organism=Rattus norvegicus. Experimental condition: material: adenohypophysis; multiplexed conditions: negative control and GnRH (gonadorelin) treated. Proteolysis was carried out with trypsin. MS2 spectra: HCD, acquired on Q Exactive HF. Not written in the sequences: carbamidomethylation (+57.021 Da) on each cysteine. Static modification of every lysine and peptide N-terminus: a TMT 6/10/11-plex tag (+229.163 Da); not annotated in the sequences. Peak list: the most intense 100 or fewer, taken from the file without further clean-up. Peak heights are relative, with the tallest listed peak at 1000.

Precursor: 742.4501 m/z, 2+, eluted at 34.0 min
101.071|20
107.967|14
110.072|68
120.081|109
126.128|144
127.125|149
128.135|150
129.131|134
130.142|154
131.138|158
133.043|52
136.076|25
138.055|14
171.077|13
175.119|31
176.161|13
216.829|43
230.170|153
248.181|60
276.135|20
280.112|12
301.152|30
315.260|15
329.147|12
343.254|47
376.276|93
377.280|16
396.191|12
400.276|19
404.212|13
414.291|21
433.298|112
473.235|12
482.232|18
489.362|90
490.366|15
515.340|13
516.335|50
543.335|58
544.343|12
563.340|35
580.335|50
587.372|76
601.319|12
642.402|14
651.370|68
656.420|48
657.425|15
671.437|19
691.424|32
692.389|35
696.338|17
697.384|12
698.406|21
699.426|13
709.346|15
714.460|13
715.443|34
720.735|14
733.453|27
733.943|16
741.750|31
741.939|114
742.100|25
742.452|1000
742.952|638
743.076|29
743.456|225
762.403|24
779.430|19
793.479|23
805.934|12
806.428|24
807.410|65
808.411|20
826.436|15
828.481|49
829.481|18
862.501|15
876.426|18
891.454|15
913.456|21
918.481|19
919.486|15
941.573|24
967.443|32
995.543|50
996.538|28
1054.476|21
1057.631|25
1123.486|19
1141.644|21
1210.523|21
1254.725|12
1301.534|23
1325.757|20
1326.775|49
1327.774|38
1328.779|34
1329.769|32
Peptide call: LAELHSDLK, 99%
Calculated monoisotopic mass: 1482.8812 Da
Precursor mass error: +3.0 ppm
Explained intensity: 67%
Bonds covered: 7 of 8
Taxon: Rattus norvegicus
Measured neutral mass: 1482.886 Da
Order taken from the database: S6-D7
Peak labels: 742.452 [p^2], 742.952 [p^2 isotope], 743.456 [p^2 2nd isotope], 131.138 [tag reporter], 130.142 [tag reporter], 230.170 [whole tag], 128.135 [tag reporter], 127.125 [tag reporter], 126.128 [tag reporter], 129.131 [tag reporter], 376.276 [y1], 489.362 [y2], 587.372 [y3-17], 110.072 [imm H], 543.335 [b3], 995.543 [b7], 828.481 [y5], 656.420 [b4], 343.254 [b1], 691.424 [y4], 996.538 [b7 isotope], 733.453 [p-18^2], 941.573 [y6], 793.479 [b5], 1141.644 [y8], 414.291 [b2], 829.481 [y5 isotope], 733.943 [p-17^2], 377.280 [y1 isotope], 315.260 [a1], 490.366 [y2 isotope], 657.425 [b4 isotope], 862.501 [b6-18], 515.340 [a3], 544.343 [b3 isotope]
Probably mixed in: GLYEDCSSCFQAM[+15.9949]GK (3+, m/z 743.02): 400.276 [b2], 433.298 [y2], 563.340 [b3], 580.335 [y3], 651.370 [y4], 692.389 [b4], 779.430 [y5], 807.410 [b5], 967.443 [b6], 1054.476 [b7], 1301.534 [b9]